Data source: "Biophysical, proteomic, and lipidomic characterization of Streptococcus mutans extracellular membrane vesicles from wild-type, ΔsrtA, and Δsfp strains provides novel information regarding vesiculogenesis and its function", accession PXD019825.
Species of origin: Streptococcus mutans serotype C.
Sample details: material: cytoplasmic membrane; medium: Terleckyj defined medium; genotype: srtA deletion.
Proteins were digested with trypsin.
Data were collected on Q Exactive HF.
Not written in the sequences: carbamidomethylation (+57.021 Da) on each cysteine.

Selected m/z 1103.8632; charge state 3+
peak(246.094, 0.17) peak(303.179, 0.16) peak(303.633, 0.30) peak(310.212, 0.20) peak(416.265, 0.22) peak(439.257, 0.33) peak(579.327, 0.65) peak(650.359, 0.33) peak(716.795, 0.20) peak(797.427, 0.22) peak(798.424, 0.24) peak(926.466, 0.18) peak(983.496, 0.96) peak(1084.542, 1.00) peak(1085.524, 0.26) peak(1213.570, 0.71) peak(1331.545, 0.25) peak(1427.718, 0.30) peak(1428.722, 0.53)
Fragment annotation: y2 +QR at 303.179; y3 +I at 416.265; y4 +Y at 579.327; y5 +A at 650.359; y6 +F at 797.427; y7 +E at 926.466; y8 +G at 983.496; y9 +T at 1084.542; y10 +E at 1213.570; y12 +TL at 1427.718; b2 +MN at 246.094; b11 at 1331.545; int PLV at 310.212; int PLVE at 439.257; y12 isotope at 1428.722
Possible sequences: {"MNYSIDSNMQFPLVEITLETGEFAYIQR": 0.90}
Modified residues: none; Monoisotopic mass: 3308.5734 Da; Explained intensity: 86%; Bonds covered: 12 of 27; Source protein: TIGR00266 family protein (IGS65_006225, A0AAX1K0N3); Protein positions: 6-33; Taxon: Streptococcus mutans; Precursor neutral mass: 3308.568 Da; Stretches of unproven order: M1-N2, Y3-F11, P12-I16, T17-L18, Q27-R28